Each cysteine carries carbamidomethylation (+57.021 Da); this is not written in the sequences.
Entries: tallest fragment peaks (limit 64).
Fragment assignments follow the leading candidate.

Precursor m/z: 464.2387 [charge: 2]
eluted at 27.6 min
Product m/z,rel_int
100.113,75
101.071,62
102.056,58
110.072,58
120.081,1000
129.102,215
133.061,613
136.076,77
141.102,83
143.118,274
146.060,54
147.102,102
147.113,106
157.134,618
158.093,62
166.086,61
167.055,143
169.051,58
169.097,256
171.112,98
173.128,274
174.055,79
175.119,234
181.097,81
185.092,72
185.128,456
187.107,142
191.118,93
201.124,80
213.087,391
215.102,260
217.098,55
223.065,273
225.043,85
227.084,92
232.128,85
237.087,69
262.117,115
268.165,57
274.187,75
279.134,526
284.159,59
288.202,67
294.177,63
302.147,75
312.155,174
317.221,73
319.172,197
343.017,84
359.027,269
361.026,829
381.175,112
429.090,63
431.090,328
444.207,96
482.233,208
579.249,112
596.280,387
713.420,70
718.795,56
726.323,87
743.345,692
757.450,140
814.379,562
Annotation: [(175.119, "y1"), (319.172, "y3"), (482.233, "y4"), (596.280, "y5"), (743.345, "y6"), (814.379, "y7"), (185.128, "b2"), (158.093, "y1-NH3"), (302.147, "y3-NH3"), (579.249, "y5-NH3"), (726.323, "y6-NH3"), (157.134, "a2"), (120.081, "immonium F"), (136.076, "immonium Y")]
Matches:
1. IAFNYGSR - 99%
Chemical formula: C42H62N12O12
Monoisotopic mass: 926.4610 Da
Error: +2.0 ppm
Cleavages seen: 6 of 7
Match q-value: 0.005
Precursor neutral mass: 926.463 Da
Termini: one end was not made by the enzyme

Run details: Digestion of the proteins employed trypsin. The spectra come from Q Exactive HF, and fragmentation was by HCD.